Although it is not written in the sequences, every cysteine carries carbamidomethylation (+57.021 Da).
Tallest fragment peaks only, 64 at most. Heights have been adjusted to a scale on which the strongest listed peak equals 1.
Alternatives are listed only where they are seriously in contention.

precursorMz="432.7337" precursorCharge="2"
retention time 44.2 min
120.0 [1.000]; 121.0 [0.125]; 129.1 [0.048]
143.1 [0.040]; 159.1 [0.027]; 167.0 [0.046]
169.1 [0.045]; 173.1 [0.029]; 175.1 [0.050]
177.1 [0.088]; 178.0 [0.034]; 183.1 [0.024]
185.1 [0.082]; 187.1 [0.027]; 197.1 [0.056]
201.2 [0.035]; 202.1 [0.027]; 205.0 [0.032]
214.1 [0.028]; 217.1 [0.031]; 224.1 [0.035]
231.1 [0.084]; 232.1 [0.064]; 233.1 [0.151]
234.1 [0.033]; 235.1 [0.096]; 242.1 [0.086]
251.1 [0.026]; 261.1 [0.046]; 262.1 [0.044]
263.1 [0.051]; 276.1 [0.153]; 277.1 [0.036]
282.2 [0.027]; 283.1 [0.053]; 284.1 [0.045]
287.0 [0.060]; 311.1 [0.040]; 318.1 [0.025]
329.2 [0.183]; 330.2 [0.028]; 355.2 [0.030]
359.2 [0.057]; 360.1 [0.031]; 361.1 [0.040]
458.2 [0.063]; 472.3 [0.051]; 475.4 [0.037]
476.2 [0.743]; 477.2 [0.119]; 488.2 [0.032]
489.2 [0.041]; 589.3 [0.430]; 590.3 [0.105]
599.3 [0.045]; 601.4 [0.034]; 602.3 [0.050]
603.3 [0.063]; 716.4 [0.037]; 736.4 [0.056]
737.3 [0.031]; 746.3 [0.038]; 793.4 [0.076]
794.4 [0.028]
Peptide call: AGFLFSGR[Label:13C(6)15N(4)], 0.99
Modifications: a heavy SILAC label on R8
Elemental formula: C34[13C]6H59N7[15N]4O10
Explained intensity: 61%
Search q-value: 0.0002
Fragment assignments:
y1: 185.1
y2: 242.1
y3: 329.2
y4: 476.2
y5: 589.3
y6: 736.4
y7: 793.4
b2: 129.1
b3: 276.1
y1-18: 167.0
y2-18: 224.1
y3-18: 311.1
y4-18: 458.2
imm. F: 120.0
y4+i: 477.2
y5+i: 590.3
y6+i: 737.3
y7+i: 794.4

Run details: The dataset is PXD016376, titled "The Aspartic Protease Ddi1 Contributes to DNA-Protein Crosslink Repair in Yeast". Taxonomy: Saccharomyces cerevisiae. Experimental condition: material: chromatin fraction. The protease used was trypsin. Which instrument and fragmentation? Orbitrap Fusion and HCD. Fragment masses are of low resolution, good to about 0.5 m/z.